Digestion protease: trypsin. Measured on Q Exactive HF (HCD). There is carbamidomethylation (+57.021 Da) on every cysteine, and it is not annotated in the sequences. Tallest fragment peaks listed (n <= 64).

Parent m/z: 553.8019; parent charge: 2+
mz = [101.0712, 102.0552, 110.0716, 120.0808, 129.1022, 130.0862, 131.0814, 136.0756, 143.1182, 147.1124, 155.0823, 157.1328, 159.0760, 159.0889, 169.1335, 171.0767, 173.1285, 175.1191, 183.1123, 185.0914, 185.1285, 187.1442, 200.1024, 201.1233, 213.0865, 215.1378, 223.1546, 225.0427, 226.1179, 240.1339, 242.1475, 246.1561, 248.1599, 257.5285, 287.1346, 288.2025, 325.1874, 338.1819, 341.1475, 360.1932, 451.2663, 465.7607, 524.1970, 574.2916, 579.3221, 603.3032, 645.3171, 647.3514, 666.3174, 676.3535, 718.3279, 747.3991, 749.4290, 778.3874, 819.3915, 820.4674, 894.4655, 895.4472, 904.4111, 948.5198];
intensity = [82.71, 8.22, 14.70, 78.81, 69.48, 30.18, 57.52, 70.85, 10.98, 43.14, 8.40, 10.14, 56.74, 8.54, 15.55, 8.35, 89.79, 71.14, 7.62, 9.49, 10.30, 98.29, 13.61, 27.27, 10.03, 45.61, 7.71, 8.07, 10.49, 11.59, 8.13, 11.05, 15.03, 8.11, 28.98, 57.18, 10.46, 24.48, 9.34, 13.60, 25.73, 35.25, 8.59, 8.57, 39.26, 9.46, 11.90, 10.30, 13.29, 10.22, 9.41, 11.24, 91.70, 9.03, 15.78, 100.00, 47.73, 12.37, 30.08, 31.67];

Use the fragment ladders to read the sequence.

Precursor m/z 553.8019, charge 2+, neutral mass 1105.589 Da.

y series, C-terminal end first, starting from the mass of water plus a proton (19.018):
y1 175.1191: +156.1013 = R
y2 338.1819: +163.0628 = Y
y3 451.2663: +113.0844 = L/I
y4 579.3221: +128.0558 = Q
y6 749.4290: +170.1069 = possibly A + V, or G + L/I
y7 820.4674: +71.0384 = A
y8 948.5198: +128.0524 = Q
Going from the last y ion to the whole peptide (MH+): 158.08 = possibly A + S, or G + T

b series, read from the N-terminus, beginning at a proton (1.007):
b2 159.0760: +158.0687 = possibly A + S, or G + T
b3 287.1346: +128.0586 = Q

Sequence with mass gaps: [158.0687]QA[170.1069]QLYR. Leu and Ile weigh the same, so both are written L.

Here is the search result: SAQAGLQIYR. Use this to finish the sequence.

158.0687 Da is SA, whose residues add up to 158.069.
170.1069 Da is GL, whose residues add up to 170.106.
Its calculated mass is 1105.588 Da, and the precursor gives 1105.589.

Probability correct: 99%
Marked peaks: 101.0712: imm. Q, 131.0814: a2, 136.0756: imm. Y, 159.0760: b2, 175.1191: y1, 242.1475: AGL internal, 287.1346: b3, 338.1819: y2, 341.1475: b4-NH3, 451.2663: y3, 579.3221: y4, 749.4290: y6, 820.4674: y7, 948.5198: y8